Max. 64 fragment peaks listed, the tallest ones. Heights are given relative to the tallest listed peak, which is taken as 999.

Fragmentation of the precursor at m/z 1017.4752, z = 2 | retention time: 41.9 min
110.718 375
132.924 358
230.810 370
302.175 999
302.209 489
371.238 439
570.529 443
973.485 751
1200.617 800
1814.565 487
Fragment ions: y3 at 371.24, y9 at 973.49, y12 at 1200.62
Candidate: YNQNADQGGIGWSGNTPVR [possible, 60%]; or other [possible, 40%]
Precursor neutral mass: 2032.936 Da

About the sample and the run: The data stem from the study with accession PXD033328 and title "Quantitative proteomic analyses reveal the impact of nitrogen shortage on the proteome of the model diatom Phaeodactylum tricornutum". Species sampled: Phaeodactylum tricornutum. The sample was digested using trypsin. Instrument: Q Exactive HF (fragmentation by HCD).